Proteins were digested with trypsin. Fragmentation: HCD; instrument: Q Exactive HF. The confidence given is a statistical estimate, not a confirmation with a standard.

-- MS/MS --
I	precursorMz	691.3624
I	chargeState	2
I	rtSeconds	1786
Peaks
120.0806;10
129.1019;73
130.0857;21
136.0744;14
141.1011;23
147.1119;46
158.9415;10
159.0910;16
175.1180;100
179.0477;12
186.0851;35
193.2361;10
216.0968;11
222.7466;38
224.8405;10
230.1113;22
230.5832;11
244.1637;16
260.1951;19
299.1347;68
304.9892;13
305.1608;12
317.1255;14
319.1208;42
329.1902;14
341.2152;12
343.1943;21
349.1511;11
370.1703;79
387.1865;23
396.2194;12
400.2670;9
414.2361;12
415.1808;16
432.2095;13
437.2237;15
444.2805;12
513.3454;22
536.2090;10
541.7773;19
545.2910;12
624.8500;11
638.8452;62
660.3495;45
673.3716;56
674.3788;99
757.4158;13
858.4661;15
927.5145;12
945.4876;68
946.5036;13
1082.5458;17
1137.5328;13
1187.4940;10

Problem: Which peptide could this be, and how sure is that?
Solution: LWHSTEDIPKR (0.99)

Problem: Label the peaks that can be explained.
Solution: 175.1180 = y1, 400.2670 = y3, 513.3454 = y4, 757.4158 = y6, 858.4661 = y7, 945.4876 = y8, 1082.5458 = y9, 541.7773 = y9(2+), 437.2237 = b3, 159.0910 = imm. W

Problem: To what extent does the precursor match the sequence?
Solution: m/z calculated: 691.3648. Resulting error: -3.4 ppm.

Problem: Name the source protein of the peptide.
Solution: Large ribosomal subunit protein mL37 (Mrpl37, Q921S7), residues 163 to 173.